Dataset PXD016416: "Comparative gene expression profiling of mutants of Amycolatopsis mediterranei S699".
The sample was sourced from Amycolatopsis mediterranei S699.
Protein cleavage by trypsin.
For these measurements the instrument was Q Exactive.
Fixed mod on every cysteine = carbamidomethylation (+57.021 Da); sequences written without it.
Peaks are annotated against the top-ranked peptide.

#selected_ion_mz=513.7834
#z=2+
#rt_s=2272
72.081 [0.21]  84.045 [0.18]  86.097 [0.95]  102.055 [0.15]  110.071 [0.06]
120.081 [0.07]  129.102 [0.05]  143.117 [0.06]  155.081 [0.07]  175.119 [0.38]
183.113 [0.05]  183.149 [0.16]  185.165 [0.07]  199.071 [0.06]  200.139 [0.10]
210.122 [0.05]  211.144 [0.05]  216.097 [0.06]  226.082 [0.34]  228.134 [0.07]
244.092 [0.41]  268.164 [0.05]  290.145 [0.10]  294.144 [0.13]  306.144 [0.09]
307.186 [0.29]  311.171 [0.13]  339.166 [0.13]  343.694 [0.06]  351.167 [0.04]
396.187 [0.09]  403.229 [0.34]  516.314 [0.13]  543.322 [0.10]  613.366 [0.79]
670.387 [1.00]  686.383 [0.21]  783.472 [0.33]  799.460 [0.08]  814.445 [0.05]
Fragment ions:
* 175.119 = y1 +R
* 290.145 = y2 +D
* 403.229 = y3 +L
* 516.314 = y4 +I
* 613.366 = y5 +P
* 307.186 = y5²⁺
* 670.387 = y6 +G
* 783.472 = y7 +L
* 244.092 = b2 +EN
* 226.082 = b2-H2O
* 339.166 = b3-H2O
* 396.187 = b4-H2O
* 102.055 = a1
* 216.097 = a2
* 155.081 = int. GP
* 183.149 = int. PI-CO
* 200.139 = int. NL-CO
* 211.144 = int. PI
* 228.134 = int. NL
* 268.164 = int. LGP
* 84.045 = imm(E-H2O)
* 86.097 = imm(L/I)
Likeliest peptide: ENLGPILDR
How sure: 99%
Modifications: none | Molecular formula: C44H75N13O15 | Monoisotopic mass: 1025.5506 Da | Precursor mass error: +1.6 ppm | Explained intensity: 79% | Bonds covered: 7 of 8 | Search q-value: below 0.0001 | From protein: Dolichol-phosphate mannosyltransferase (RAM_24085, A0A9R0NZ64) | Protein's organism: Amycolatopsis mediterranei | Observed mass: 1025.552 Da | Residues whose order the peaks leave open: E1-N2